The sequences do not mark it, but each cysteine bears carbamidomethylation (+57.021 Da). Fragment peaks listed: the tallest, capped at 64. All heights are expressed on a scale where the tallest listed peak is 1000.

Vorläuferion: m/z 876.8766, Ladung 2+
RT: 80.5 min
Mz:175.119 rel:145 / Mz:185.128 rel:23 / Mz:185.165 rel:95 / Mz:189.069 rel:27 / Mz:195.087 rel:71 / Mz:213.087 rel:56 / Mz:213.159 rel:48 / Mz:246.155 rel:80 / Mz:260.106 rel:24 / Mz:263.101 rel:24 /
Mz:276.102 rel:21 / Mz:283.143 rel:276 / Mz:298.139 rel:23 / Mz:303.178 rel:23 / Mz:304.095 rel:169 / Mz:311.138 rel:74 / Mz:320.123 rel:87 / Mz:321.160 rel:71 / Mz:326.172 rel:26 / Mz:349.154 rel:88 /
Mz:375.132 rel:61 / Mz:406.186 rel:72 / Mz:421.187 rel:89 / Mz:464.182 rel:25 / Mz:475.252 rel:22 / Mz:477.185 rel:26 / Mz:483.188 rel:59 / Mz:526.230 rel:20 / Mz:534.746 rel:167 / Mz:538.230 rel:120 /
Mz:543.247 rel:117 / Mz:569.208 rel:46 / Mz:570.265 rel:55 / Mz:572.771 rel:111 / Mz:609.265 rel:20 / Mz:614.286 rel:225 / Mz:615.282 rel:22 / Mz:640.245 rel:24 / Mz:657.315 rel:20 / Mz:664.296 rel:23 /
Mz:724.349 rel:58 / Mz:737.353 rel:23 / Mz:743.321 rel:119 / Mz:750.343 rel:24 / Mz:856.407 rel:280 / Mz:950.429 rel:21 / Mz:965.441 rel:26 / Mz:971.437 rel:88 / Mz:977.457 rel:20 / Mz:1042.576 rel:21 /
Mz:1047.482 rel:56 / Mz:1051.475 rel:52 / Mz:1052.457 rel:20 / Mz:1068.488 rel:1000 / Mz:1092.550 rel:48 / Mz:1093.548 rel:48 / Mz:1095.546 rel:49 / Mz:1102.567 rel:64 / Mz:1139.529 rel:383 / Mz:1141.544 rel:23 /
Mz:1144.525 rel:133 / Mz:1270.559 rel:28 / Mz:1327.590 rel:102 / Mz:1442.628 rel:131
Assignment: YFDGMAPDLEAHCAR
Probability correct: 0.99
Also possible: none
Calculated mass: 1751.7396 Da
Cleavages seen: 13 of 14
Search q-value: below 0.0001
Species: Ruegeria pomeroyi
Observed mass: 1751.739 Da
What each peak is: 175.119 -> y1; 246.155 -> y2; 406.186 -> y3; 543.247 -> y4; 614.286 -> y5; 743.321 -> y6; 856.407 -> y7; 971.437 -> y8; 1068.488 -> y9; 534.746 -> y9^2; 1139.529 -> y10; 570.265 -> y10^2; 1270.559 -> y11; 1327.590 -> y12; 664.296 -> y12^2; 1442.628 -> y13; 311.138 -> b2; 483.188 -> b4; 1051.475 -> y9-NH3; 526.230 -> y9-NH3^2; 283.143 -> a2; 189.069 -> internal-GM; 213.087 -> internal-PD; 260.106 -> internal-GMA; 263.101 -> internal-FD; 304.095 -> internal-DGM; 320.123 -> internal-FDG; 326.172 -> internal-PDL; 375.132 -> internal-DGMA

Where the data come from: The study's record names Alteromonas macleodii and Ruegeria pomeroyi DSS-3. The peptides come from proteins digested with trypsin. Instrument used: Orbitrap Fusion.